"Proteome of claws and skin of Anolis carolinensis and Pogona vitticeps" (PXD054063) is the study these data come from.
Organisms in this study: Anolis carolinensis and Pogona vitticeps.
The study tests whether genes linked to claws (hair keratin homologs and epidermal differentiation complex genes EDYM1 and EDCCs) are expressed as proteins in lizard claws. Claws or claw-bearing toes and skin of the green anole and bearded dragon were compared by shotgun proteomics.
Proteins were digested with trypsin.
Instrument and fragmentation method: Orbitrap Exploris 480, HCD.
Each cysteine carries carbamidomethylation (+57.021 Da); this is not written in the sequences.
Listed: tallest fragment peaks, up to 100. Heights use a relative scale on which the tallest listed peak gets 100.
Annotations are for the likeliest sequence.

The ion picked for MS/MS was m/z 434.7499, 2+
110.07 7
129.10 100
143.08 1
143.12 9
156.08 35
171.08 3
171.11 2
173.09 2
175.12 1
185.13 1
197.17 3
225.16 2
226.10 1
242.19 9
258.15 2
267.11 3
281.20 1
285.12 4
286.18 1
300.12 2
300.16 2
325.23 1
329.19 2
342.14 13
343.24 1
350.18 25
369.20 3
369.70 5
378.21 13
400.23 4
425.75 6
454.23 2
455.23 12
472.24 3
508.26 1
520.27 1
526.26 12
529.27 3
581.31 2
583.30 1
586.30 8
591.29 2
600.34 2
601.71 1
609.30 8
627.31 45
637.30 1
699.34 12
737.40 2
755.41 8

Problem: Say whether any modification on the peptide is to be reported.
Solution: No, none.

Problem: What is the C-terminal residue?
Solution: Histidine (H)

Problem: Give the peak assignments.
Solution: 110.07 immonium H, 143.12 internal LG-CO, 156.08 y1, 171.11 internal LG, 173.09 internal TA, 185.13 internal AL, 225.16 b2-NH3, 242.19 b2, 267.11 y2-H2O, 285.12 y2, 286.18 internal TAL, 300.16 internal LGE, 325.23 b3-H2O, 342.14 y3, 343.24 b3, 369.20 y7-H2O++, 369.70 y7-NH3++, 378.21 y7++, 425.75 parent-H2O++, 455.23 y4, 508.26 y5-H2O, 526.26 y5, 609.30 y6-H2O, 627.31 y6, 737.40 y7-H2O, 755.41 y7

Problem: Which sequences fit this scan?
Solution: IKTALGEH
Conf.: 99%

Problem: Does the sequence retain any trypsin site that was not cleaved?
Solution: 1 altogether: after K2.

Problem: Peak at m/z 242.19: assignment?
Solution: The ion at m/z 242.19 is b2, corresponding to the first 2 residues (IK), charge 1+.

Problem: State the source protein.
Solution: Alpha-fetoprotein-like (LOC110089918, A0A6J0V7Y0, Pogona vitticeps), residues 606 to 613.